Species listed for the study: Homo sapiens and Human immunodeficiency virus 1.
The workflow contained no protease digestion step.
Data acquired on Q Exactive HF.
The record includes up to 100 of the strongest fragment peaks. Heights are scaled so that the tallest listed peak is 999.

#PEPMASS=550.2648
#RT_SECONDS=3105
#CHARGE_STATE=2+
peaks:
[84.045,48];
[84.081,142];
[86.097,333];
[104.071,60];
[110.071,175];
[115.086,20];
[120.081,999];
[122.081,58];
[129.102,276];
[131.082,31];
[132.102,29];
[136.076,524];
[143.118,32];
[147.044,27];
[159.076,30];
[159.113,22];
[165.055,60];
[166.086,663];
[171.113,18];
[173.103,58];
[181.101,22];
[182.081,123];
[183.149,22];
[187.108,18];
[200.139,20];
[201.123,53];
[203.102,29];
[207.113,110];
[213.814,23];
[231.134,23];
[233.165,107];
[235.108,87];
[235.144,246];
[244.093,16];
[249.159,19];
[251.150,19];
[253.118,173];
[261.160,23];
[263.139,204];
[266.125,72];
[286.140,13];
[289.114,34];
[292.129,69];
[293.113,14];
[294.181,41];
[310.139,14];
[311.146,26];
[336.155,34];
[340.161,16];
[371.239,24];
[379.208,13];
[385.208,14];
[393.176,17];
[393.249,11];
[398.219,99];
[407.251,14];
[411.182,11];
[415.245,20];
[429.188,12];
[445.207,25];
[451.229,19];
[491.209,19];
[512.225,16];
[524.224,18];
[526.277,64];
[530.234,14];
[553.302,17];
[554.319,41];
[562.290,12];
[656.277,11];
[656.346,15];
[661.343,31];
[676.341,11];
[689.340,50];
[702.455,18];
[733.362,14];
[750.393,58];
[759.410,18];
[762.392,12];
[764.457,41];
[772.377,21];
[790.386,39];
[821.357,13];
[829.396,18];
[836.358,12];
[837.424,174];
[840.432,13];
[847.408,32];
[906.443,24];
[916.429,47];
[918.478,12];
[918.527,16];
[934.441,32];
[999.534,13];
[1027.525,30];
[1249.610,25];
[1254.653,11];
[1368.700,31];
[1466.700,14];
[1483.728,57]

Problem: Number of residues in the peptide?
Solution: 9 residues in total.

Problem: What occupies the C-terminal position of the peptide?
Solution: F (phenylalanine).

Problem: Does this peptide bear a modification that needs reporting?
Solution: Modifications to report: none.

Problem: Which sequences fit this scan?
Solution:
1. FLHQYTGSF 99%

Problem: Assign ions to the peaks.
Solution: 84.045 (imm(Q-NH3)) | 86.097 (imm(L/I)) | 110.071 (imm(H)) | 120.081 (imm(F)) | 131.082 (internal TG-CO) | 136.076 (imm(Y)) | 159.076 (internal TG) | 166.086 (y1) | 233.165 (a2) | 235.108 (y2-H2O) | 251.150 (internal LH) | 253.118 (y2) | 261.160 (b2) | 266.125 (internal HQ) | 292.129 (y3-H2O) | 310.139 (y3) | 379.208 (internal LHQ) | 393.176 (y4-H2O) | 398.219 (b3) | 429.188 (internal HQY) | 526.277 (b4) | 530.234 (internal HQYT) | 661.343 (a5) | 689.340 (b5) | 762.392 (a6) | 772.377 (b6-H2O) | 790.386 (b6) | 821.357 (y7-H2O) | 829.396 (b7-H2O) | 847.408 (b7) | 906.443 (a8) | 916.429 (b8-H2O) | 934.441 (b8)

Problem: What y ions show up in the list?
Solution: y1, y2 and y3.

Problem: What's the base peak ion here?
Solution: That peak, m/z 120.081, is imm(F): the immonium ion of phenylalanine.